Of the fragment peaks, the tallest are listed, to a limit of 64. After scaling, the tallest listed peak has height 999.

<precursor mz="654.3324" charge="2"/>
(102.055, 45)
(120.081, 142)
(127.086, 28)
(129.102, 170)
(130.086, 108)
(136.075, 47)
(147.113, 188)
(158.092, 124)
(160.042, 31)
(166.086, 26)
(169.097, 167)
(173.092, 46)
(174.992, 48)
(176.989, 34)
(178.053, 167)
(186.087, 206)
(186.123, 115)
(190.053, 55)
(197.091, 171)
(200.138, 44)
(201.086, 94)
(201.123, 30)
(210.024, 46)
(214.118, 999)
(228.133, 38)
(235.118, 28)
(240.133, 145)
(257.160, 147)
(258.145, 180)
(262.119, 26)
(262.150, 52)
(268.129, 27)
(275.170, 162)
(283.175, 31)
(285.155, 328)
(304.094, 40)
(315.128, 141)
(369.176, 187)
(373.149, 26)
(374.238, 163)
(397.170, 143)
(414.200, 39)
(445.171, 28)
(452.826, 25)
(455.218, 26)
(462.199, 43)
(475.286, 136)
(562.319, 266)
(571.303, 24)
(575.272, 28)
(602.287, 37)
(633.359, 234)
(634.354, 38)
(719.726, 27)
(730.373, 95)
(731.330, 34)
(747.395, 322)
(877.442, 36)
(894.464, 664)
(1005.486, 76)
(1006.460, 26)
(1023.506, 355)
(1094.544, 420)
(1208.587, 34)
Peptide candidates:
1. VNAEFNASTVQK	99%
PTMs: none
Elemental formula: C56H90N16O20
Calculated monoisotopic mass: 1306.6517 Da
Cleavages seen: 11 of 11
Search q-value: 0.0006
Measured neutral mass: 1306.650 Da
Stretches of unproven order: none
Fragment matches:
(102.055, 45) = E immonium
(120.081, 142) = F immonium
(127.086, 28) = none
(129.102, 170) = y1-H2O
(130.086, 108) = y1-NH3
(136.075, 47) = none
(147.113, 188) = y1
(158.092, 124) = int NA-CO
(160.042, 31) = none
(166.086, 26) = none
(169.097, 167) = none
(173.092, 46) = int AE-CO
(174.992, 48) = none
(176.989, 34) = none
(178.053, 167) = none
(186.087, 206) = int NA
(186.123, 115) = a2
(190.053, 55) = none
(197.091, 171) = b2-NH3
(200.138, 44) = int VQ-CO
(201.086, 94) = int AE
(201.123, 30) = int TV
(210.024, 46) = none
(214.118, 999) = b2
(228.133, 38) = int VQ
(235.118, 28) = none
(240.133, 145) = none
(257.160, 147) = a3
(258.145, 180) = y2-NH3
(262.119, 26) = int FN
(262.150, 52) = none
(268.129, 27) = b3-NH3
(275.170, 162) = y2
(283.175, 31) = none
(285.155, 328) = b3
(304.094, 40) = none
(315.128, 141) = int NAE
(369.176, 187) = none
(373.149, 26) = none
(374.238, 163) = y3
(397.170, 143) = b4-NH3
(414.200, 39) = b4
(445.171, 28) = none
(452.826, 25) = none
(455.218, 26) = none
(462.199, 43) = int NAEF
(475.286, 136) = y4
(562.319, 266) = y5
(571.303, 24) = none
(575.272, 28) = none
(602.287, 37) = none
(633.359, 234) = y6
(634.354, 38) = none
(719.726, 27) = none
(730.373, 95) = y7-NH3
(731.330, 34) = none
(747.395, 322) = y7
(877.442, 36) = y8-NH3
(894.464, 664) = y8
(1005.486, 76) = y9-H2O
(1006.460, 26) = none
(1023.506, 355) = y9
(1094.544, 420) = y10
(1208.587, 34) = y11

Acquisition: The study covers Dictyostelium discoideum and Salmonella enterica subsp. enterica serovar Typhimurium str. 14028S. The peptides come from proteins digested with trypsin. Spectra from Q Exactive, fragmentation method HCD.